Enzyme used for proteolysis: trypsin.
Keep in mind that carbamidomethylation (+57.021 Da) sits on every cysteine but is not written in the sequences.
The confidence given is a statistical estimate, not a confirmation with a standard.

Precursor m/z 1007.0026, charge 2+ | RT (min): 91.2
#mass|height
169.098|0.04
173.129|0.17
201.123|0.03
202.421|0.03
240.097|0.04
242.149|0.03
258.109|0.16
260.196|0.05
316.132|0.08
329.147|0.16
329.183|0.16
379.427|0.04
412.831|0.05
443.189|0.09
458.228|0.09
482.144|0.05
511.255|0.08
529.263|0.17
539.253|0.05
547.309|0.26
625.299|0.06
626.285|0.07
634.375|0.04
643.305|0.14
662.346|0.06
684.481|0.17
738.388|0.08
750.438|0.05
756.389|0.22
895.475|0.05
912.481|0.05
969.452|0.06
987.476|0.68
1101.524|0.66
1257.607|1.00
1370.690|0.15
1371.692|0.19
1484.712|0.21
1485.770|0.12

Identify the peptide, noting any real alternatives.
* SIQEANIGVNPNNDGETIK [99%]

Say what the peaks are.
173.13 a2; 201.12 b2; 240.10 internal-QE-H2O; 242.15 internal-IQ; 258.11 internal-QE; 260.20 y2; 329.15 internal-QEA; 329.18 b3; 443.19 internal-QEAN; 458.23 b4; 511.26 b5-H2O; 529.26 b5; 547.31 y5; 625.30 b6-H2O; 626.29 b6-NH3; 643.31 b6; 738.39 b7-H2O; 756.39 b7; 912.48 b9; 987.48 y9; 1101.52 y10; 1257.61 y12; 1370.69 y13; 1371.69 y13+i

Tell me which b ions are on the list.
b2, b3, b4, b5, b6, b7 and b9.

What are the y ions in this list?
y2, y5, y9, y10, y12 and y13.

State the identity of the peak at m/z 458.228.
The ion b4 gives the peak at m/z 458.228; it corresponds to the first 4 residues (SIQE), charge 1+.